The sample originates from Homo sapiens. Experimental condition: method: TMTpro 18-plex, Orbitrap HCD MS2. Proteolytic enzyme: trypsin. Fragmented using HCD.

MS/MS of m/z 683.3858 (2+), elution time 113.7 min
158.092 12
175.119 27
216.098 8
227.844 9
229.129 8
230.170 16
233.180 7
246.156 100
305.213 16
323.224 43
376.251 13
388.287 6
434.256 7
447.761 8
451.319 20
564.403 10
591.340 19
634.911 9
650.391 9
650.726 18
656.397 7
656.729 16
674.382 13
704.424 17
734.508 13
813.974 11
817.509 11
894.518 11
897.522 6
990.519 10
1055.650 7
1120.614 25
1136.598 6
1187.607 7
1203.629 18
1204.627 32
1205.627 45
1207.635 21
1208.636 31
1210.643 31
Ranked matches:
#1 [+304.2071]-ASQILSTDAR [99%]
Modified residues: a TMTpro tag on the N-terminus
Calculated monoisotopic mass: 1364.7584 Da
Mass error: -1.0 ppm
Explained intensity: 39%
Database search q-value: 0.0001
Source protein: Kinesin-like protein KIF17 (KIF17, Q9P2E2)
Taxon: Homo sapiens
Ion assignments: 246.156: y2+ | 175.119: y1+ | 1120.614: b8+ | 591.340: b3+ | 704.424: b4+ | 305.213: whole tag | 376.251: b1+ | 674.382: precursor-H2O++ | 158.092: y1-NH3+ | 817.509: b5+ | 990.519: y9+ | 229.129: y2-NH3+